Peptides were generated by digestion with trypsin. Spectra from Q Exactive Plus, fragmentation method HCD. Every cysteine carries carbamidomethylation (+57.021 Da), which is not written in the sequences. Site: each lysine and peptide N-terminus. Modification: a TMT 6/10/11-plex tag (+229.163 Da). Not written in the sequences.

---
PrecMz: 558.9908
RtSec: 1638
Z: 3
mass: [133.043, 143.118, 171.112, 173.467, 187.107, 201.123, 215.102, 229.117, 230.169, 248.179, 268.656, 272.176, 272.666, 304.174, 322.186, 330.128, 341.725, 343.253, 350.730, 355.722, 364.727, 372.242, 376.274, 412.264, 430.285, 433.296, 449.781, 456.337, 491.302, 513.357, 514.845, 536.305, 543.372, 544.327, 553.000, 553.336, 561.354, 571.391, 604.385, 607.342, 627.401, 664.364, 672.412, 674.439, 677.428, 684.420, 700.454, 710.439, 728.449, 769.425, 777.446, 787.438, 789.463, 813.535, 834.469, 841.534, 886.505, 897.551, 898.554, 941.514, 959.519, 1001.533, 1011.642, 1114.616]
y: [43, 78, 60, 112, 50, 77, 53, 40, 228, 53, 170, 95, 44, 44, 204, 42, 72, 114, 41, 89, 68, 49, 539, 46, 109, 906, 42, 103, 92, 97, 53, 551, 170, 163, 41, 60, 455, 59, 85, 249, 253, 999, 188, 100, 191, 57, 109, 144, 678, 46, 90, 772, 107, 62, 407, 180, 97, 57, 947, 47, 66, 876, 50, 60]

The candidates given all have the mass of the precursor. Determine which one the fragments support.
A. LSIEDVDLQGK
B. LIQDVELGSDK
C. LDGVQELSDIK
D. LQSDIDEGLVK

A, peptide LSIEDVDLQGK. b and y ions that find a matching peak: 13 for A, 4 for B, 3 for C and 2 for D.

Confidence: 99%
Fragment matches: 376.274 y1; 433.296 y2; 561.354 y3; 674.439 y4; 789.463 y5; 343.253 b1; 430.285 b2; 543.372 b3; 672.412 b4; 787.438 b5; 886.505 b6; 1001.533 b7; 1114.616 b8; 544.327 y3-NH3; 272.666 y3-NH3²⁺; 769.425 b5-H2O; 330.128 internal DVD; 230.169 whole tag